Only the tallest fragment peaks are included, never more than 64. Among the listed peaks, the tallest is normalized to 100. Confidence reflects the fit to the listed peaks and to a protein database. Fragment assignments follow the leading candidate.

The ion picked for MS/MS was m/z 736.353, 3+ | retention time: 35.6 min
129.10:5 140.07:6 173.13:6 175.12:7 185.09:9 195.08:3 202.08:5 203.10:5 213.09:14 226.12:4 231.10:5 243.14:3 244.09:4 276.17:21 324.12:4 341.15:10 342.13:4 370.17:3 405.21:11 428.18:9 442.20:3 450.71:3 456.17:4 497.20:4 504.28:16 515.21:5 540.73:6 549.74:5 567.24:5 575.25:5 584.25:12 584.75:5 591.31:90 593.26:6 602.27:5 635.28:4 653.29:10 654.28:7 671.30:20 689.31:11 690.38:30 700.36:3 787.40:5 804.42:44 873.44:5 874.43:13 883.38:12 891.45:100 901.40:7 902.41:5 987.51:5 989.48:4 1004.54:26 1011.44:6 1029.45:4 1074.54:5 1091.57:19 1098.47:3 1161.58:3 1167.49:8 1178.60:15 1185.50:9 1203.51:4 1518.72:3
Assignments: 175.12 y1 | 185.09 internal SP | 202.08 internal SN | 203.10 a2 | 213.09 b2-H2O | 231.10 b2 | 243.14 internal NK | 244.09 internal EN | 276.17 y2 | 341.15 internal PDQ | 342.13 b3-H2O | 405.21 y3 | 428.18 internal SPDQ | 442.20 b8-H2O²⁺ | 456.17 b4-H2O | 504.28 y4 | 549.74 b10-H2O²⁺ | 591.31 y5 | 593.26 b11-H2O²⁺ | 602.27 b5 | 671.30 b6-H2O | 689.31 b6 | 690.38 y6 | 787.40 y7-NH3 | 804.42 y7 | 873.44 y8-H2O | 874.43 y8-NH3 | 883.38 b8-H2O | 891.45 y8 | 901.40 b8 | 987.51 y9-NH3 | 1004.54 y9 | 1011.44 b9-H2O | 1029.45 b9 | 1074.54 y10-NH3 | 1091.57 y10 | 1098.47 b10-H2O | 1161.58 y11-NH3 | 1178.60 y11 | 1185.50 b11-H2O | 1203.51 b11
Peptide candidates:
1) ETENKSPDQSSLSNVSVETR (prob. 99%)
Modified residues: none; Calculated monoisotopic mass: 2206.0349 Da; Explained intensity: 83%; Bond coverage: 15 of 19; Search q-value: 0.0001; Species: Pisum sativum; Neutral mass: 2206.037 Da; Residues whose order the peaks leave open: E1-T2, E3-K5, P7-D8

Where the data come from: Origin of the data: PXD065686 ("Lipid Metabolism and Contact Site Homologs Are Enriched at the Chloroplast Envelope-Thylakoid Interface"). Sample source (organism): Lathyrus oleraceus. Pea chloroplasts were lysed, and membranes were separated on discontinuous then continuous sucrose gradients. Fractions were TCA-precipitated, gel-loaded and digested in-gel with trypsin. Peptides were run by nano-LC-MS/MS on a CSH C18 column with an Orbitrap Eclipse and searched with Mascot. The sample: material: chloroplast membrane fraction; extract: sucrose gradient membrane fraction, in-gel tryptic digest. Protease: trypsin. Acquired on Orbitrap Eclipse.